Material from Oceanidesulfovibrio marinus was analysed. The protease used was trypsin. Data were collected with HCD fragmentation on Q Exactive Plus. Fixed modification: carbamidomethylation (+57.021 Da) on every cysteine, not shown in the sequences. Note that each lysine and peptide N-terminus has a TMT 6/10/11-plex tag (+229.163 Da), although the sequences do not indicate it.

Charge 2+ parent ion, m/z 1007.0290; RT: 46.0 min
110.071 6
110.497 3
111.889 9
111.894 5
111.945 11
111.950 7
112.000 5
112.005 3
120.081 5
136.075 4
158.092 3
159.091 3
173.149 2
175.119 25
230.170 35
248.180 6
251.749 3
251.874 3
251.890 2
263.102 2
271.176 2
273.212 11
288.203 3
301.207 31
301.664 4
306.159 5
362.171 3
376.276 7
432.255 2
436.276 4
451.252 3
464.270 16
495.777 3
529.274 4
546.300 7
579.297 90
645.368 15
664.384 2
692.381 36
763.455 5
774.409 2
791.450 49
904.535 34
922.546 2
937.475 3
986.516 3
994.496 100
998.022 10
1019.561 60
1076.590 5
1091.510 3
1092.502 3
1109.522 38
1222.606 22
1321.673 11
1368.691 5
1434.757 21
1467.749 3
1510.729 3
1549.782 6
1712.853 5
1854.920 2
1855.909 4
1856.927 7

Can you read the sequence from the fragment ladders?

Precursor m/z 1007.0290 at 2+ works out to 2012.043 Da neutral mass.

y series, C-terminal end first, starting from the mass of water plus a proton (19.018):
y1 175.119: +156.101 = R
y2 288.203: +113.084 = L/I
y4 432.255: +144.052 = a gap that could be G + S
y 546.300: +114.045 = a mass that would fit N, or G + G
y 645.368: +99.068 = V
y 774.409: +129.041 = E
y 937.475: +163.066 = Y
y 994.496: +57.021 = G
y 1109.522: +115.026 = a mass that would fit D
y 1222.606: +113.084 = L/I
y 1321.673: +99.067 = V
y 1434.757: +113.084 = L/I
y 1549.782: +115.025 = D
y 1712.853: +163.071 = Y
From the last y ion to the whole peptide (MH+): 300.20 = A with the terminal +229.16

b fragments, read from the N-terminus, starting with one proton (1.007):
b1 301.207: +300.200 = A with the terminal +229.16
b2 464.270: +163.063 = Y
b3 579.297: +115.027 = D
b4 692.381: +113.084 = L/I
b5 791.450: +99.069 = V
b6 904.535: +113.085 = L/I
b7 1019.561: +115.026 = a mass that would fit D
b8 1076.590: +57.029 = G
b10 1368.691: +292.101 = a gap that could be E + Y
b11 1467.749: +99.058 = V

Together the steps give AYDLVL<gap 115.026>GYEV<gap 114.045><gap 144.052>LR, with each open stretch written as its mass. L is written for L/I.

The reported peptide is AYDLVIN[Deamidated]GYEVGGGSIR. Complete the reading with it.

N[Deamidated] weighs 115.027, for the gap of 115.026.
GG weighs 114.043, for the gap of 114.045.
GS weighs 144.053, for the gap of 144.052.
The whole peptide comes to 2012.042 Da, against 2012.043 measured.

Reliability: high
Peak labels:
imm Y	136.075
y1-17	158.092
y1	175.119
tag ion	230.170
y2-17	271.176
a1	273.212
y2	288.203
b1	301.207
y4	432.255
a2	436.276
b2	464.270
y6-17	529.274
y6	546.300
b3	579.297
y7	645.368
a4	664.384
b4	692.381
a5	763.455
y8	774.409
b5	791.450
b6	904.535
y9	937.475
y10	994.496
precursor-18^2	998.022
b7	1019.561
b8	1076.590
y11-18	1091.510
y11-17	1092.502
y11	1109.522
y12	1222.606
y13	1321.673
b10	1368.691
y14	1434.757
b11	1467.749
y15	1549.782
y16	1712.853